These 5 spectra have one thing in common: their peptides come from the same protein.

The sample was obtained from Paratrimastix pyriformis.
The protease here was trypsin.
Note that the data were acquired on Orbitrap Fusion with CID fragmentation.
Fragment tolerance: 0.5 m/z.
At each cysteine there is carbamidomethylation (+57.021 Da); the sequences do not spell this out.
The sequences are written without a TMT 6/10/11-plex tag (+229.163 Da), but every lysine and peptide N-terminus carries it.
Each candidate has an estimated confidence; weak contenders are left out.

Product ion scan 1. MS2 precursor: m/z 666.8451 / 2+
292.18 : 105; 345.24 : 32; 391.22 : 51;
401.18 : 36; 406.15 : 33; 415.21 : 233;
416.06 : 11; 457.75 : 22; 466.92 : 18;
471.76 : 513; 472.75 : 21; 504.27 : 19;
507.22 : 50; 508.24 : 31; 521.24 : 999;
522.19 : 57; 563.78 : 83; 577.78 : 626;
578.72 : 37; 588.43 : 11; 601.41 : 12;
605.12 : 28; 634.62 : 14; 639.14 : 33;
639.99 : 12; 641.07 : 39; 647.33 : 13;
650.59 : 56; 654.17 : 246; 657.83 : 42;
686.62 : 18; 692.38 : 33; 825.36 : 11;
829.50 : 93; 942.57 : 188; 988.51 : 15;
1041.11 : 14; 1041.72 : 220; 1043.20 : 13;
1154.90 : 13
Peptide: DYPSHIVIC
Confidence: 0.99
Peak labels: 292.18 [y2] | 345.24 [b1] | 391.22 [y3] | 415.21 [b5++] | 471.76 [b6++] | 521.24 [b7++] | 577.78 [b8++] | 605.12 [b3] | 657.83 [parent-H2O++] | 692.38 [b4] | 829.50 [b5] | 942.57 [b6] | 1041.72 [b7]

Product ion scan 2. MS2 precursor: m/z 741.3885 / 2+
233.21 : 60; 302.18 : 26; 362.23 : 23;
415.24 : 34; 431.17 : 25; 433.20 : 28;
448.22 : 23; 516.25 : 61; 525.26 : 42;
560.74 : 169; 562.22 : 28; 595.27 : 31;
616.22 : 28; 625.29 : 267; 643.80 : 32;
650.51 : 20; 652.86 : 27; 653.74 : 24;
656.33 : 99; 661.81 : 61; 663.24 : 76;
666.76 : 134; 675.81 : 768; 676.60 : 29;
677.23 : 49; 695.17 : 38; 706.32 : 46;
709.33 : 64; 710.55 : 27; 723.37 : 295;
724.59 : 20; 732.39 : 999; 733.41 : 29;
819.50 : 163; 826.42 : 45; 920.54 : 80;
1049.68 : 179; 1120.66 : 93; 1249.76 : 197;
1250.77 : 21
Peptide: QQGLYTEAETL
Confidence: 0.99
Peak labels: 233.21 [y2] | 362.23 [y3] | 415.24 [y4-H2O] | 433.20 [y4] | 525.26 [b3-H2O] | 562.22 [y5] | 656.33 [b4] | 663.24 [y6] | 732.39 [parent-H2O++] | 819.50 [b5] | 826.42 [y7] | 920.54 [b6] | 1049.68 [b7] | 1120.66 [b8] | 1249.76 [b9] | 1250.77 [b9 13C]

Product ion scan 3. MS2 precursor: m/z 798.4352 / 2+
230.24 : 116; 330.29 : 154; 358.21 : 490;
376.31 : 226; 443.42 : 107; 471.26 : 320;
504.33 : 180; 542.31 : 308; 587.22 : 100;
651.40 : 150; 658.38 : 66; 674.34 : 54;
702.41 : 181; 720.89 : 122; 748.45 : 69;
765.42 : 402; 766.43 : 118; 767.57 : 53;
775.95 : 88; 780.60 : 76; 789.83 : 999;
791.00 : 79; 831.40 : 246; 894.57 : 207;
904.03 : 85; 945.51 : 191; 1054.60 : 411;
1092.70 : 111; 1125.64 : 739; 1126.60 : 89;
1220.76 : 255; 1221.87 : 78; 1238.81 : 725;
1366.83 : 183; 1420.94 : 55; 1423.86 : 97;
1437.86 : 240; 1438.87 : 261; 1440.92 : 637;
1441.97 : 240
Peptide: QIACENFQK
Confidence: 0.99
Peak labels: 330.29 [a1] | 358.21 [b1] | 376.31 [y1] | 443.42 [a2] | 471.26 [b2] | 504.33 [y2] | 542.31 [b3] | 651.40 [y3] | 674.34 [a4] | 702.41 [b4] | 748.45 [y4-NH3] | 765.42 [y4] | 766.43 [y4 13C] | 789.83 [parent-H2O++] | 831.40 [b5] | 894.57 [y5] | 945.51 [b6] | 1054.60 [y6] | 1092.70 [b7] | 1125.64 [y7] | 1126.60 [y7 13C] | 1220.76 [b8] | 1221.87 [b8 13C] | 1238.81 [y8]

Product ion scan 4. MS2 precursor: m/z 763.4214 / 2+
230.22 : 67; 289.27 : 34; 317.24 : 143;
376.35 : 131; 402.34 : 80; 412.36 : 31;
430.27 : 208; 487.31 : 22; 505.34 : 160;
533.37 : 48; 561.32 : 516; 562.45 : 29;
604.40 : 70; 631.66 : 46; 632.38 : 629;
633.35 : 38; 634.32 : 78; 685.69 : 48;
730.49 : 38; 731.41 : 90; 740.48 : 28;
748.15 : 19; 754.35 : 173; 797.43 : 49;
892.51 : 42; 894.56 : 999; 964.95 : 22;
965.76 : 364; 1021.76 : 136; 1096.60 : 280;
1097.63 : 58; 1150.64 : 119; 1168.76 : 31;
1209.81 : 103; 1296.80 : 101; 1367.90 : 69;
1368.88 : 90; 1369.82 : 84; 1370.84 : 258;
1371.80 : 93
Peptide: SIMAPYEEK
Confidence: 0.99
Peak labels: 289.27 [a1] | 317.24 [b1] | 376.35 [y1] | 402.34 [a2] | 412.36 [b2-H2O] | 430.27 [b2] | 487.31 [y2-H2O] | 505.34 [y2] | 533.37 [a3] | 561.32 [b3] | 562.45 [b3 13C] | 604.40 [a4] | 632.38 [b4] | 633.35 [b4 13C] | 634.32 [y3] | 754.35 [parent-H2O++] | 797.43 [y4] | 892.51 [b6] | 894.56 [y5] | 965.76 [y6] | 1021.76 [b7] | 1096.60 [y7] | 1097.63 [y7 13C] | 1150.64 [b8] | 1209.81 [y8]

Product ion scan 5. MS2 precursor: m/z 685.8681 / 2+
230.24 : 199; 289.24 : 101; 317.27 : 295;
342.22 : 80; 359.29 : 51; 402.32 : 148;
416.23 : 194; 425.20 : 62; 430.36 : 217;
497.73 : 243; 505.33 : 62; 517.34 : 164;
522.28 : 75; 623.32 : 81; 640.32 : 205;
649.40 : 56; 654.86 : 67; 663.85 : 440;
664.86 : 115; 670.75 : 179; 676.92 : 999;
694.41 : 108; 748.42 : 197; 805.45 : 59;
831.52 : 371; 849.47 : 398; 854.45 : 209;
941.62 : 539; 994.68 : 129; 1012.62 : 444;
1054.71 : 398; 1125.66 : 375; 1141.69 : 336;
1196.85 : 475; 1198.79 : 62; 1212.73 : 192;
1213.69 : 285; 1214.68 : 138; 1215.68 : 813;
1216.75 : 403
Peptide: SLSCATYLAR
Confidence: 0.99
Peak labels: 289.24 [a1] | 317.27 [b1] | 342.22 [y3-NH3] | 359.29 [y3] | 402.32 [a2] | 430.36 [b2] | 505.33 [y4-NH3] | 517.34 [b3] | 522.28 [y4] | 623.32 [y5] | 649.40 [a4] | 676.92 [parent-H2O++] | 694.41 [y6] | 748.42 [b5] | 831.52 [b6-H2O] | 849.47 [b6] | 854.45 [y7] | 941.62 [y8] | 994.68 [b7-H2O] | 1012.62 [b7] | 1054.71 [y9] | 1125.66 [b8] | 1196.85 [b9]

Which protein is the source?
dihydropyrimidine dehydrogenase (NADP(+)) (PAPYR_7651, A0ABQ8UI72).

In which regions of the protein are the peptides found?
QIACENFQK (155-163), SLSCATYLAR (192-201), QQGLYTEAETL (403-413), DYPSHIVIC (616-624), SIMAPYEEK (625-633).

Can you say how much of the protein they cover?
Of the 1017 residues in the protein, the peptides cover 48, or 5%.